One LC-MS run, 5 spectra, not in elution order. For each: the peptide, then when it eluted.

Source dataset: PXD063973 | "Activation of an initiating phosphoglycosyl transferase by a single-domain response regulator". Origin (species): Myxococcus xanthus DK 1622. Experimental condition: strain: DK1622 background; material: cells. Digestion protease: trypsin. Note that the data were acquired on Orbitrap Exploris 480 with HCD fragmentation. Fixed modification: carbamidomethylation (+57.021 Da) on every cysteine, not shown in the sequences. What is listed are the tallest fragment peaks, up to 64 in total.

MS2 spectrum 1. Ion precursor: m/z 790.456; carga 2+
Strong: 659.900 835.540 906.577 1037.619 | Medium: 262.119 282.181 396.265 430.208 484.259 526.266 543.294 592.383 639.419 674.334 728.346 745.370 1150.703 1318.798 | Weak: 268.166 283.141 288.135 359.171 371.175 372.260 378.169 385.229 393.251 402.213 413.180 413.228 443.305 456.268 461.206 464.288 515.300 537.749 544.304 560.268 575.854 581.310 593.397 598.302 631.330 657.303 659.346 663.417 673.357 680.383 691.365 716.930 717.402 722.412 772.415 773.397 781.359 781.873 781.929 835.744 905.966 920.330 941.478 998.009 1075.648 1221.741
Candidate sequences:
1) FNPALMAPVPVAKPK (99%)
Labelled peaks: 835.540 y8, 659.900 y13 2+, 1037.619 y10, 906.577 y9, 1150.703 y11, 262.119 b2, 639.419 y6, 282.181 PAL internal, 430.208 b4, 1318.798 y13, 543.294 b5, 484.259 PALMA internal, 526.266 b5-NH3, 745.370 b7, 592.383 PVPVAK internal, 674.334 b6, 728.346 b7-NH3, 1221.741 y12, 359.171 b3, 657.303 b6-NH3, 413.180 b4-NH3, 372.260 y3, 515.300 a5, 283.141 NPA internal, 575.854 y11 2+, 402.213 a4, 268.166 APV internal, 464.288 PVPVA internal, 717.402 b14 2+, 581.310 PALMAP internal, 393.251 PVPV internal
RT: 26.2 min

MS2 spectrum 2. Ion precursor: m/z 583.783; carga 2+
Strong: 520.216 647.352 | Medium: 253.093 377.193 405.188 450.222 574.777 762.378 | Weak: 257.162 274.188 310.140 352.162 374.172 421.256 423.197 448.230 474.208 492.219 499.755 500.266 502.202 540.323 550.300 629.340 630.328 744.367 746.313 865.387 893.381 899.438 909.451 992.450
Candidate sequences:
1) [-17.0265]-QGVHDPEFVR (99%)
Labelled peaks: 647.352 y5, 520.216 b5, 762.378 y6, 450.222 y7 2+, 405.188 b4, 377.193 a4, 253.093 HD internal, 574.777 p-H2O 2+, 421.256 y3, 746.313 b7, 893.381 b8, 992.450 b9, 492.219 a5, 899.438 y7, 274.188 y2, 499.755 y8 2+, 550.300 y4, 630.328 y5-NH3, 257.162 y2-NH3, 744.367 y6-H2O, 865.387 a8, 502.202 b5-H2O, 629.340 y5-H2O, 352.162 VHD internal, 374.172 PEF internal
RT: 18.8 min

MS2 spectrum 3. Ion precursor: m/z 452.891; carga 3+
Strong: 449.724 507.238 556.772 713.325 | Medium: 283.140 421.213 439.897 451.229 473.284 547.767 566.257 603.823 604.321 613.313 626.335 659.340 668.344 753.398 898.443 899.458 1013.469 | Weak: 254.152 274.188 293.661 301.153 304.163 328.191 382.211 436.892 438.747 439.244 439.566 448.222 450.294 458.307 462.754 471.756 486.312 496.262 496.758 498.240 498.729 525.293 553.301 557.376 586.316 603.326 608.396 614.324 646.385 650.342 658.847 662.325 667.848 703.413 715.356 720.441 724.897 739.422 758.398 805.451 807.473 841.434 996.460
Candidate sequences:
1) MLVDGKFDFER (99%)
Labelled peaks: 713.325 y5, 556.772 y9 2+, 507.238 y8 2+, 449.724 y7 2+, 566.257 y4, 1013.469 y8, 451.229 y3, 613.313 y10 2+, 898.443 y7, 547.767 y9-H2O 2+, 421.213 y6 2+, 626.335 b6-H2O, 301.153 DGK internal, 498.729 y8-NH3 2+, 304.163 y2, 448.222 DGKF internal, 498.240 b5-H2O
Another precursor seems to contribute: VSYVLGLR (2+), giving 458.307 y4, 557.376 y5, 720.441 y6, 807.473 y7
RT: 24.8 min

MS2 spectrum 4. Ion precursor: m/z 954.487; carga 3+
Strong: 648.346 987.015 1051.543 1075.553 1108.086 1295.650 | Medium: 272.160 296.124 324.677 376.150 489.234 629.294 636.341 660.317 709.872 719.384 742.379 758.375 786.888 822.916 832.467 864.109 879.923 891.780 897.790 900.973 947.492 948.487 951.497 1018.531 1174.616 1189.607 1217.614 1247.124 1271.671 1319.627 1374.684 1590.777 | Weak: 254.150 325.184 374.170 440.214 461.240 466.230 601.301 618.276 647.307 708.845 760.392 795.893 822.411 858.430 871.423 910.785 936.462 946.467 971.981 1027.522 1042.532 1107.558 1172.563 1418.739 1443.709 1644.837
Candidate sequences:
1) LGTPDYLEATRPEFPVGADLAPTGFAR (99%)
Labelled peaks: 648.346 y6, 1295.650 y24 2+, 1051.543 y20 2+, 1108.086 y21 2+, 1075.553 y11, 987.015 y19 2+, 719.384 y7, 948.487 p-H2O 3+, 1189.607 y22 2+, 636.341 y13 2+, 832.467 y8, 864.109 y24 3+, 947.492 y9, 272.160 b3, 1271.671 y13, 951.497 y18 2+, 376.150 PDY internal, 1247.124 y23 2+, 900.973 y17 2+, 629.294 b6-H2O, 822.916 y16 2+, 324.677 y6 2+, 1174.616 y12, 1590.777 b14, 1018.531 y10, 489.234 PDYL internal, 742.379 b7-H2O, 897.790 y25 3+, 1374.684 y26 2+, 709.872 y14 2+, 1217.614 b11, 786.888 b14-H2O 2+, 466.230 b5-H2O, 618.276 PDYLE internal, 440.214 PVGAD internal, 1644.837 y16, 647.307 b6, 1042.532 y20-H2O 2+, 871.423 b8-H2O, 254.150 b3-H2O, 760.392 b7, 795.893 b14 2+, 1443.709 b13, 1418.739 y14, 1107.558 b21 2+, 374.170 PEF internal
RT: 33.9 min

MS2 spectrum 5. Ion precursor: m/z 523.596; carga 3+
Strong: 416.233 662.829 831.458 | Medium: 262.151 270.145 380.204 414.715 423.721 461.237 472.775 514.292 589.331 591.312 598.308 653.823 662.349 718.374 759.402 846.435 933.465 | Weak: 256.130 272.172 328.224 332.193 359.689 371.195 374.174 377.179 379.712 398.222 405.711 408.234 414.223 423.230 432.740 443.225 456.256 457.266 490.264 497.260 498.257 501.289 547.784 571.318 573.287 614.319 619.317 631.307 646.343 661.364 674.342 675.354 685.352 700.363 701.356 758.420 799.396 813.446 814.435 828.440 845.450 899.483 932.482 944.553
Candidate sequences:
1) MLETTETATYRPR (99%)
Labelled peaks: 662.829 y11 2+, 598.308 y10 2+, 653.823 y11-H2O 2+, 547.784 y9 2+, 272.172 y2, 432.740 y7 2+, 497.260 y8 2+, 675.354 y5-NH3, 374.174 b3
RT: 15.1 min